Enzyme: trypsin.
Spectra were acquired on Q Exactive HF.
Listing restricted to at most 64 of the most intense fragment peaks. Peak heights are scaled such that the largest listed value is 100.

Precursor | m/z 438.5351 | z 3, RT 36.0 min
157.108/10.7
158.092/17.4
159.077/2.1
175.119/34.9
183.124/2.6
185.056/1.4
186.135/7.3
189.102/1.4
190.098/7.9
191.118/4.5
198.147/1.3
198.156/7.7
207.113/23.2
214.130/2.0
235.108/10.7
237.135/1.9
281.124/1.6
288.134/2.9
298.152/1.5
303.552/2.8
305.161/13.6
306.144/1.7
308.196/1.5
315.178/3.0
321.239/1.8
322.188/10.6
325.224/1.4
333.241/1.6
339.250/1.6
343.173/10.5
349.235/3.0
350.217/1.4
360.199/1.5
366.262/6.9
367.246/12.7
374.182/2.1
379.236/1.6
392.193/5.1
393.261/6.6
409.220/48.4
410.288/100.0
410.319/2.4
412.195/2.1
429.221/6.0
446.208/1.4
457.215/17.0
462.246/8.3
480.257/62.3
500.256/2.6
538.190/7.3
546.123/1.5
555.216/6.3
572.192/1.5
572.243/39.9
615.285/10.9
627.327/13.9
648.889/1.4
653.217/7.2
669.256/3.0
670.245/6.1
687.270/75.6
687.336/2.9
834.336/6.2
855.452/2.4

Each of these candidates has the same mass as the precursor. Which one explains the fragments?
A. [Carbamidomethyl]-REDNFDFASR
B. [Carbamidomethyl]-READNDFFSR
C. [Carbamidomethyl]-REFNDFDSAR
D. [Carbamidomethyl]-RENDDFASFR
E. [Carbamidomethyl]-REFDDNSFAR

D: [Carbamidomethyl]-RENDDFASFR. Compare the matched b and y ions: 6 for A, 4 for B, 3 for C, 11 for D and 5 for E.

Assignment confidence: fairly confident, 85%
Peak labels:
* 157.108 = y1-H2O
* 158.092 = y1-NH3
* 159.077 = int. AS
* 175.119 = y1
* 186.135 = a1
* 207.113 = int. SF-CO
* 214.130 = b1
* 235.108 = int. SF
* 288.134 = int. FAS-H2O
* 305.161 = y2-NH3
* 306.144 = int. FAS
* 315.178 = a2
* 322.188 = y2
* 343.173 = b2
* 392.193 = y3-NH3
* 409.220 = y3
* 429.221 = a3
* 457.215 = b3
* 462.246 = y4-H2O
* 480.257 = y4
* 555.216 = b4-NH3
* 572.243 = b4
* 627.327 = y5
* 669.256 = b5-H2O
* 670.245 = b5-NH3
* 687.270 = b5
* 834.336 = b6